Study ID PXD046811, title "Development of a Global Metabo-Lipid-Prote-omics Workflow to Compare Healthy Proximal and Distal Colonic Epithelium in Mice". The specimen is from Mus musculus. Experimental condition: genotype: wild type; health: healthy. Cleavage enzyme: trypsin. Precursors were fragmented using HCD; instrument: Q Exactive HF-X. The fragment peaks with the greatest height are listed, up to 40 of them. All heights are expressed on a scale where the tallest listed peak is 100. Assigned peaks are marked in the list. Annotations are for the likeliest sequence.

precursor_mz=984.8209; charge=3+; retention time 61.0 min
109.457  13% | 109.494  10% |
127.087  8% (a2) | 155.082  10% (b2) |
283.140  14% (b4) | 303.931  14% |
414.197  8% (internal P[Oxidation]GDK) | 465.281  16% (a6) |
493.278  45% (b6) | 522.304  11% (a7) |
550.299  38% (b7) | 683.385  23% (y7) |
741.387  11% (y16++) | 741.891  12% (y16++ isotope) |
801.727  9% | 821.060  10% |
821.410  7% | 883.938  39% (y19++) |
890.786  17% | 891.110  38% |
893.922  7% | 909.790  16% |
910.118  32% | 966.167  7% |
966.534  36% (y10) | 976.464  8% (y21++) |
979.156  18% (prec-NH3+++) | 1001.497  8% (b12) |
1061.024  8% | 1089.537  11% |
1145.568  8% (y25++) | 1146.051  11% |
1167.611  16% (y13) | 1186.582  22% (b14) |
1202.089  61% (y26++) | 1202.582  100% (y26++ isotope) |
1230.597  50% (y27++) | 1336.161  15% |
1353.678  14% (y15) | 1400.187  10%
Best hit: GPAGPIGP[Oxidation]P[Oxidation]GPAGQP[Oxidation]GDKGEGGSP[Oxidation]GLP[Oxidation]GIAGPR - 0.25; GPAGPIGPP[Oxidation]GP[Oxidation]AGQP[Oxidation]GDKGEGGSP[Oxidation]GLP[Oxidation]GIAGPR - 0.10
The site of the modification is ambiguous.
Observed mass: 2951.441 Da